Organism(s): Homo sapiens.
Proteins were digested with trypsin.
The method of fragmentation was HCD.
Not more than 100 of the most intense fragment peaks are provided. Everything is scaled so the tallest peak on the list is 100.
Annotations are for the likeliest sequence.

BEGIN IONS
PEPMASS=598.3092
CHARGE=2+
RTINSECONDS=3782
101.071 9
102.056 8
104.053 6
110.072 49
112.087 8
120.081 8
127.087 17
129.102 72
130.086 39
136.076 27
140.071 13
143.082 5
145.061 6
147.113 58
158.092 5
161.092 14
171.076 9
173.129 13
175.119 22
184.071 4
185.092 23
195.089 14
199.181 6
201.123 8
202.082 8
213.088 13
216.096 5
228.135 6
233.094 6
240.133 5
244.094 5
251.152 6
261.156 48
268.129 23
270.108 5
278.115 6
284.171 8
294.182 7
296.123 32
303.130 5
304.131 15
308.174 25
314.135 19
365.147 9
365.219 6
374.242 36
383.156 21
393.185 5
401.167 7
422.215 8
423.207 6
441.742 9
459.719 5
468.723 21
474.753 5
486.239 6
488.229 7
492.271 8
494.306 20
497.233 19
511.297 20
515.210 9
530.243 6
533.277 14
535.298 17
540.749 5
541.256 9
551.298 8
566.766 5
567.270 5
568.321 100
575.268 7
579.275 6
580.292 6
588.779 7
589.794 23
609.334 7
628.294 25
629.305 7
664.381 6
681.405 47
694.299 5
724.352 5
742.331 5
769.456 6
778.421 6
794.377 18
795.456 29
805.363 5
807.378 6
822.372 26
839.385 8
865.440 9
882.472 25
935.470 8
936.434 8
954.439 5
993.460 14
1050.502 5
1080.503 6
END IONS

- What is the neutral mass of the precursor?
  1194.604 Da; that is (m/z − 1.00728) times 2.

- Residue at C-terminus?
  K = lysine.

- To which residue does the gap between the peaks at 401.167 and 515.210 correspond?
  The residue mass of asparagine (N) is 114.043, which matches the gap of 114.043.

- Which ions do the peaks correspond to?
  101.07 -> imm Q, 110.07 -> imm H, 129.10 -> y1-H2O, 130.09 -> y1-NH3, 147.11 -> y1, 184.07 -> internal SN-H2O, 185.09 -> a2, 195.09 -> internal GH, 202.08 -> internal SN, 213.09 -> b2, 228.14 -> internal NL, 251.15 -> internal HL, 261.16 -> y2, 296.12 -> b3-H2O, 303.13 -> internal TSN, 308.17 -> internal LGH, 314.14 -> b3, 374.24 -> y3, 383.16 -> b4-H2O, 401.17 -> b4, 422.22 -> internal NLGH, 441.74 -> y8 2+, 459.72 -> b9-NH3 2+, 492.27 -> y9 2+, 511.30 -> y4, 515.21 -> b5, 551.30 -> y5-NH3, 568.32 -> y5, 589.79 -> parent-NH3 2+, 628.29 -> b6, 664.38 -> y6-NH3, 681.41 -> y6, 778.42 -> y7-NH3, 794.38 -> a8, 795.46 -> y7, 805.36 -> b8-NH3, 822.37 -> b8, 865.44 -> y8-NH3, 882.47 -> y8, 935.47 -> b9

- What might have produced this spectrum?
  [Gln->pyro-Glu]-QTTSNLGHLNK (prob. 99%)

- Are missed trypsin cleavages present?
  No, none.